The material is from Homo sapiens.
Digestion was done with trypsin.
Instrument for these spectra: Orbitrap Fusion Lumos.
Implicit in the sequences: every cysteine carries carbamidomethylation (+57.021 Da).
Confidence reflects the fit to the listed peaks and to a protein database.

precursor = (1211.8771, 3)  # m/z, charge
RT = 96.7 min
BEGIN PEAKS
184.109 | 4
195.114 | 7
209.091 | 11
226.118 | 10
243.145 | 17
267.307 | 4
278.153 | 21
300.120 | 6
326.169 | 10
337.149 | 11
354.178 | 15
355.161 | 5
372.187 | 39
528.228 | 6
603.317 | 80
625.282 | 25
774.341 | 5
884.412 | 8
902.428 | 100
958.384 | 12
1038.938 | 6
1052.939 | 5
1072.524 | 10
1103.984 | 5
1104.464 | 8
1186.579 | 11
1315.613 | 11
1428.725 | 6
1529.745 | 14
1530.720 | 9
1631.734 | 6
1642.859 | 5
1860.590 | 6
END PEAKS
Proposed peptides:
* NKEPSEVDDAEDKCENMITIENGIPSDPLDMK, 90%
Modified residues: only the fixed ones
Chemical formula: C149H241N39O60S3
Calculated mass: 3632.6168 Da
Precursor error: -2.0 ppm
Explained intensity: 83%
Bonds covered: 11 of 31
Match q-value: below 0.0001
Protein: Collectrin (CLTRN, Q9HBJ8)
Location: 173-204
Species: Homo sapiens
Observed mass: 3632.609 Da
Order taken from the database: N1-K2, P4-M17, G23-I24, P25-D27, P28-D30, M31-K32
Assigned peaks:
b2-17	226.118
b2	243.145
y2	278.153
int. PSD	300.120
int. DPL	326.169
b3-18	354.178
b3-17	355.161
b3	372.187
int. PSEVD	528.228
y5	603.317
int. PSDPLD	625.282
y8-18	884.412
y8	902.428
b18^2	1052.939
y10	1072.524
y11	1186.579
y12	1315.613
y13	1428.725
y14	1529.745
y29^2	1631.734
y15	1642.859